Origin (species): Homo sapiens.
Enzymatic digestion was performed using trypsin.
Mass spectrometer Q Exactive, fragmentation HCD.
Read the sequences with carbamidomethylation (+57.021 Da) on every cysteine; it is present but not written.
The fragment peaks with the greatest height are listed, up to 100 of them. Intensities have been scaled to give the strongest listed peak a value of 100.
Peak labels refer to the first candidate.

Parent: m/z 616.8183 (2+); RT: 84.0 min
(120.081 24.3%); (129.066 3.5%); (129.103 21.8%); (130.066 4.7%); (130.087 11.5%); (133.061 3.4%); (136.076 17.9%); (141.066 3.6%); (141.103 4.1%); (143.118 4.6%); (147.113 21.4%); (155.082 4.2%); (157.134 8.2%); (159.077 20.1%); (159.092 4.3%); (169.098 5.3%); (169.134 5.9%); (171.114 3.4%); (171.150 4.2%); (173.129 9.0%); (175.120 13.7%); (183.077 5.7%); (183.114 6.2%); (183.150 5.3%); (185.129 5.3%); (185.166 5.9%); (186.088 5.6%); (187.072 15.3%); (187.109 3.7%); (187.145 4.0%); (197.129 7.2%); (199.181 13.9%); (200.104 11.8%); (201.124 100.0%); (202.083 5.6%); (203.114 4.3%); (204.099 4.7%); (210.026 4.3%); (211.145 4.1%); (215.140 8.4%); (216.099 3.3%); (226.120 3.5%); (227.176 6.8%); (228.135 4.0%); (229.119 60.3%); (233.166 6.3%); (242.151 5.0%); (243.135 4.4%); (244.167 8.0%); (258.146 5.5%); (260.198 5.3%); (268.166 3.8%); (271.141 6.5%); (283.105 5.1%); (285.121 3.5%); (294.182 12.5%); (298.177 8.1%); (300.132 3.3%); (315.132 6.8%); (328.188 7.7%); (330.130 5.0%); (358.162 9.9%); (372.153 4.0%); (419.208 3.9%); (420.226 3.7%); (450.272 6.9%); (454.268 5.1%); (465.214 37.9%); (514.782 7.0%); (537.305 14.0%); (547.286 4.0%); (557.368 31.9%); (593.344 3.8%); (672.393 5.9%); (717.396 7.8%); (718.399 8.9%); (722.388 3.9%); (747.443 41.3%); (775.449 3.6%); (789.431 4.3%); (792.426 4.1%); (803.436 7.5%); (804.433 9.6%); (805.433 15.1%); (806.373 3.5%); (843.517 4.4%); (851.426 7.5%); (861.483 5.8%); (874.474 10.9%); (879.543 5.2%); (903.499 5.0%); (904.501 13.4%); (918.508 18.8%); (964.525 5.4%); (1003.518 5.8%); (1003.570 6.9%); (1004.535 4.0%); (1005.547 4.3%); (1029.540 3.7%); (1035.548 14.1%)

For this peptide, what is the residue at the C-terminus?
K = lysine.

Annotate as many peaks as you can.
y1 147.11 | y2 294.18 | y4 450.27 | y5 537.31 | y7 747.44 | y8 861.48 | y9 918.51 | b2 187.07 | b3 315.13 | b4 372.15 | y1-H2O 129.10 | y1-NH3 130.09 | y10-NH3 1029.54 | y10-H2O 2+ 514.78 | a2 159.08 | int. LSG 258.15 | int. PLS 298.18 | int. QGN 300.13 | int. PLSGV 454.27 | F immonium 120.08

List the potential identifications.
DAQGNPLSGVFK
Assignment confidence: very high
Alternative assignments: none found